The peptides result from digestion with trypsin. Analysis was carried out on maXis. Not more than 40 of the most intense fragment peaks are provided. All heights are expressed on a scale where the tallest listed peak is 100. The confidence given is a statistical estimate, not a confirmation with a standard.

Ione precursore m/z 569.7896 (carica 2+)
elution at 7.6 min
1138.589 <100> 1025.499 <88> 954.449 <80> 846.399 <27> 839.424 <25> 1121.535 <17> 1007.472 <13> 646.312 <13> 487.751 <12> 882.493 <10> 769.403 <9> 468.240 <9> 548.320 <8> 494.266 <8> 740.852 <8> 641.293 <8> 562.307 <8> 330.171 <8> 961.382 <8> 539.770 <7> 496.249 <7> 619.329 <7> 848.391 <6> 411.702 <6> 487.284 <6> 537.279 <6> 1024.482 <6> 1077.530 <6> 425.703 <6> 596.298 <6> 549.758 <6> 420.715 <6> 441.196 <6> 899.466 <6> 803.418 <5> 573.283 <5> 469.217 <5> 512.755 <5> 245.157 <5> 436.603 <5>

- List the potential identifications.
  IADN[Deamidated]KQSSFK - 0.85; or none of these - 0.15

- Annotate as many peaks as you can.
  411.702 -> y7-NH3++, 468.240 -> y4, 469.217 -> y8-NH3++, 596.298 -> y5, 839.424 -> y7, 954.449 -> y8, 1007.472 -> y9-H2O, 1025.499 -> y9

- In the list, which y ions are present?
  y4, y5, y7, y8 and y9.

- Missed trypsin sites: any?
  The count is 1, after K5.